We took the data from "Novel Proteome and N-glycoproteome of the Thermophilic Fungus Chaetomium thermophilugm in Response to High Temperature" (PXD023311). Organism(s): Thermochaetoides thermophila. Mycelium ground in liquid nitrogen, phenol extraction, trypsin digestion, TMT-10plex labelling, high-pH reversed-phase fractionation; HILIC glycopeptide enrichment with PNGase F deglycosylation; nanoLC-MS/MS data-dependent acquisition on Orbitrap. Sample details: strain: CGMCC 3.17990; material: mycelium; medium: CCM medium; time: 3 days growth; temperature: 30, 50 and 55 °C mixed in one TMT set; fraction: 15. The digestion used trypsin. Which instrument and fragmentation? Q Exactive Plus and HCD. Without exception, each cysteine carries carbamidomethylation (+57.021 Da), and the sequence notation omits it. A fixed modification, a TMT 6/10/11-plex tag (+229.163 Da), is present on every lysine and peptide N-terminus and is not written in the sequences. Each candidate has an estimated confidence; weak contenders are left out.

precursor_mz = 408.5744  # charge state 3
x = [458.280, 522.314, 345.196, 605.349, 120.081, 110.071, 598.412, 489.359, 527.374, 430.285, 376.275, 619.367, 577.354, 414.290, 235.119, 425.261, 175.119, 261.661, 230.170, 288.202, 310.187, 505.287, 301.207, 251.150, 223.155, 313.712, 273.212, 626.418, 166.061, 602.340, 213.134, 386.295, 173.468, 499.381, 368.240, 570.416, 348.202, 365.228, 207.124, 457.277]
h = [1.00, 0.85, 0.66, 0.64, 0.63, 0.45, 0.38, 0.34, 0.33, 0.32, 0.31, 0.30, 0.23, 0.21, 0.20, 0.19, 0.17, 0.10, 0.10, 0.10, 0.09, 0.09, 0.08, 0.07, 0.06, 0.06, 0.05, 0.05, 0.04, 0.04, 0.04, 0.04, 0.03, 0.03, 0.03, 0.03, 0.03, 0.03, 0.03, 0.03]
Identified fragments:
ion	m/z
y1	175.119
y2	288.202
y3	425.261
y3^2+	213.134
y4	522.314
y4^2+	261.661
y5	619.367
y5^2+	310.187
b1	345.196
b2	458.280
b3	605.349
y4-NH3	505.287
y5-NH3	602.340
a2	430.285
a3	577.354
internal PH-CO	207.124
internal HL-CO	223.155
internal PH	235.119
internal HL	251.150
internal PHL	348.202
immonium H	110.071
immonium F	120.081
cleaved tag	230.170
Putative peptide: DLFPPHLR (very strong, 99%)
Modifications: only the fixed ones
Chemical formula: C55[13C]4H91N14[15N]O13
Calculated mass: 1222.7025 Da
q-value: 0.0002
Source protein: N-acetyltransferase domain-containing protein (CTHT_0010460, G0S0L7)
Residues: 31-38
Neutral mass: 1222.701 Da
Residues whose order the peaks leave open: none